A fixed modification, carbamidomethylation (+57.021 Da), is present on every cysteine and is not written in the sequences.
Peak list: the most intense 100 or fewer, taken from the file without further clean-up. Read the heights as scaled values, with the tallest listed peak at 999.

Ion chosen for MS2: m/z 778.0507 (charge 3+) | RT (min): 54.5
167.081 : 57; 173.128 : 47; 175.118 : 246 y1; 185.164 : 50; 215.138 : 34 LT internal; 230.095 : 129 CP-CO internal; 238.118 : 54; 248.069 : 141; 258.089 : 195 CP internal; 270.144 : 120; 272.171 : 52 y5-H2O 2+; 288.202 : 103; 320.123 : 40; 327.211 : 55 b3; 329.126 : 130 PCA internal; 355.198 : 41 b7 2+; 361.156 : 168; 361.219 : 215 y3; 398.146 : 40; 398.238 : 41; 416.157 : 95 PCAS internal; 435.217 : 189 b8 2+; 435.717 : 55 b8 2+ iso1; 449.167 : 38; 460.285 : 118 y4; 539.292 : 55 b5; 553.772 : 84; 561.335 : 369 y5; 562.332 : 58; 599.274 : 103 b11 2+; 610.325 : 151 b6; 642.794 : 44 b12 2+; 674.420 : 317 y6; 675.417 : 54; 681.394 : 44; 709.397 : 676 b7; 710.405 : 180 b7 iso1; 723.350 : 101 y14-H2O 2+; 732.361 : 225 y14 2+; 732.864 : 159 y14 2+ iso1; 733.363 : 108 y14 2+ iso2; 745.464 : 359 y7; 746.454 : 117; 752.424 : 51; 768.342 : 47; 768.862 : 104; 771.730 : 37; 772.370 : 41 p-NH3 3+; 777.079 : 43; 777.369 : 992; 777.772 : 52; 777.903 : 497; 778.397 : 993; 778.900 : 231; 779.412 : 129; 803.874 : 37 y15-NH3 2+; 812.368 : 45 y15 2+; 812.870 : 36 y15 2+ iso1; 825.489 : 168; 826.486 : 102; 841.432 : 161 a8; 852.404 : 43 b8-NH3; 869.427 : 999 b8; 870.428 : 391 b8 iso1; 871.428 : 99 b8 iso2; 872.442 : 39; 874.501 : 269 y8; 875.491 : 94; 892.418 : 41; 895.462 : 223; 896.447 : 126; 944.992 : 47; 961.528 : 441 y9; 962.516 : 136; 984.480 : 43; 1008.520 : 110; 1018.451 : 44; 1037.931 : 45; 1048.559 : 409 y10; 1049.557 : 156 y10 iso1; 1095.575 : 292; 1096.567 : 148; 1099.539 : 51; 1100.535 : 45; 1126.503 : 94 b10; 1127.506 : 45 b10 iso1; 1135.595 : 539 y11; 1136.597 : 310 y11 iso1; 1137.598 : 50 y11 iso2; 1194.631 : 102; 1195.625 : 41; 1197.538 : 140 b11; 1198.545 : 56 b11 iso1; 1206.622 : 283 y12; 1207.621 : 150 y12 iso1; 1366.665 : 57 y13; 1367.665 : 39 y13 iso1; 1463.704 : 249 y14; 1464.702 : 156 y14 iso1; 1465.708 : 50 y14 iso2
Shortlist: {"GLRPDAVCPCASSSEALTVSVR": 0.99}
Modifications: only the fixed ones | Elemental formula: C95H162N30O34S2 | Calculated mass: 2331.1311 Da | Precursor mass error: -0.4 ppm | Backbone bonds with an ion: 17 of 21 | Neutral mass: 2331.130 Da

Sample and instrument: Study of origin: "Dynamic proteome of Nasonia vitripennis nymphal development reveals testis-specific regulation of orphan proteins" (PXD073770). This sample is of Nasonia vitripennis origin. Digestion was done with trypsin. Analysis was carried out on Q Exactive HF.